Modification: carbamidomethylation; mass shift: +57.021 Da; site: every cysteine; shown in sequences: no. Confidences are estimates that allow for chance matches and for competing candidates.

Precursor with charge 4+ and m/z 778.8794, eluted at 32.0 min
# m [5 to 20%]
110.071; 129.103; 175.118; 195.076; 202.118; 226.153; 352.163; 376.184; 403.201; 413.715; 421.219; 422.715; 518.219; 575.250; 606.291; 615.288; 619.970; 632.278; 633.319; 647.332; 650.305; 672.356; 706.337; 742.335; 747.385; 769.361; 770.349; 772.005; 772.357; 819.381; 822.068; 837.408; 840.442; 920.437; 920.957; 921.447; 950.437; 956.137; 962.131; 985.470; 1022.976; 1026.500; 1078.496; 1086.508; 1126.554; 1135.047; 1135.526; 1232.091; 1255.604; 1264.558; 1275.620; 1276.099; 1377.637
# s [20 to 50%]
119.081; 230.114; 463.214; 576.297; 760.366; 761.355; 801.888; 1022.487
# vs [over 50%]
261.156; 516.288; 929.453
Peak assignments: 633.319 -> y(6)+; 819.381 -> y(8)+ +GE; 950.437 -> y(9)+ +M; 1078.496 -> y(10)+ +Q; 1135.526 -> y(11)+ +G; 1264.558 -> y(12)+ +E; 1377.637 -> y(13)+ +L; 801.888 -> y(15)++ +PK; 837.408 -> y(16)++ +A; 929.453 -> y(18)++ +PS; 619.970 -> y(18)+++; 1022.487 -> y(20)++ +GE; 1086.508 -> y(21)++ +Q; 1135.047 -> y(22)++ +P; 1232.091 -> y(24)++ +PP; 1275.620 -> y(25)++ +S; 230.114 -> b(2)+ +TQ; 747.385 -> b(7)+; 422.715 -> b(8)++ +P; 1126.554 -> b(11)+ +PQG; 1255.604 -> b(12)+ +E; 129.103 -> y(1)-H2O+; 920.437 -> y(18)-H2O++; 920.957 -> y(18)-NH3++; 985.470 -> y(19)-NH3++; 413.715 -> b(8)-H2O++; 202.118 -> a(2)+; 421.219 -> internal PVHS; 606.291 -> internal PPPQGE; 110.071 -> H immonium
Peptide call: TQPVHSPPPQGEPSAPKLEGQMGEDGNSIK (confidence 0.99)
Mods: none; Molecular formula: C132H210N38O47S; Monoisotopic mass: 3111.4931 Da; Precursor mass error: -1.5 ppm; Matched intensity: 42%; Cleavages seen: 18 of 29; Protein's organism: Mus musculus; Precursor neutral mass: 3111.488 Da; Stretches of unproven order: T1-Q2, P3-H5, P13-S14, P16-K17, G23-E24, D25-K30

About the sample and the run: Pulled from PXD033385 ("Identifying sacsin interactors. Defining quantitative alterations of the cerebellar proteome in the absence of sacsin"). Species in the dataset: Homo sapiens and Mus musculus. Recorded for this sample: strain: C57BL/6; material: cerebellum; genotype: Sacs knockout; extract: whole tissue lysate (8 M urea); method: Orbitrap Exploris 480. The digestion used trypsin. The technique used to fragment the peptides was HCD.